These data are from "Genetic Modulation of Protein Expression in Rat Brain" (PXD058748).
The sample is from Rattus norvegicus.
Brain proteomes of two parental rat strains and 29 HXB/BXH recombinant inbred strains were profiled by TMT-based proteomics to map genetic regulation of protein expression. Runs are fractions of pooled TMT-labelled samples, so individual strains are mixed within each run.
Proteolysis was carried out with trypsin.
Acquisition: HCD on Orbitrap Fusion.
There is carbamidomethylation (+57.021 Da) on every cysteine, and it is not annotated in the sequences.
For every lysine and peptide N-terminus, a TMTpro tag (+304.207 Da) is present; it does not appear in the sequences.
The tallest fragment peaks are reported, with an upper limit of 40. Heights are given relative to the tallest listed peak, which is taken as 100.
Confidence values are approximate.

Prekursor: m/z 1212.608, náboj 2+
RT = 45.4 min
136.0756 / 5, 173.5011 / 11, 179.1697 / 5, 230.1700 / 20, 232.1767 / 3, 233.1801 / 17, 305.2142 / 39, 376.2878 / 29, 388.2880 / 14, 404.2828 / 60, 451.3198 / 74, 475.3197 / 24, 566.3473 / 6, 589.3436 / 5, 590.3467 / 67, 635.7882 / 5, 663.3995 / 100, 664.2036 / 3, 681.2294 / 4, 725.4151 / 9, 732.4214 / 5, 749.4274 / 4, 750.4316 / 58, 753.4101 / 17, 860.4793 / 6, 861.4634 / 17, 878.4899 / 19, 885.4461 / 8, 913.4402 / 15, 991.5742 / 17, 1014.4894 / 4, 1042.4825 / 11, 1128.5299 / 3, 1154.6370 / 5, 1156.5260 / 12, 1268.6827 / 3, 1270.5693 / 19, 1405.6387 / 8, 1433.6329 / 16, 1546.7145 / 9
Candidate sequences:
* VADYCENNYIQSPDK, high
Modified residues: only the fixed ones
Calculated monoisotopic mass: 2423.1924 Da
Matched intensity: 88%
Precursor neutral mass: 2423.201 Da
Peak labels: y1 +K = 451.32 | y2 +D = 566.35 | y3 +P = 663.40 | y4 +S = 750.43 | y5 +Q = 878.49 | y6 +I = 991.57 | y7 +Y = 1154.64 | y8 +N = 1268.68 | b1 +V = 404.28 | b2 +A = 475.32 | b3 +D = 590.35 | b4 +Y = 753.41 | b5 +C = 913.44 | b6 +E = 1042.48 | b7 +N = 1156.53 | b8 +N = 1270.57 | b9 +Y = 1433.63 | b10 +I = 1546.71 | y4-H2O = 732.42 | y5-H2O = 860.48 | y5-NH3 = 861.46 | a1 = 376.29 | a4 = 725.42 | a5 = 885.45 | a6 = 1014.49 | a7 = 1128.53 | a9 = 1405.64 | imm(Y) = 136.08 | intact tag = 305.21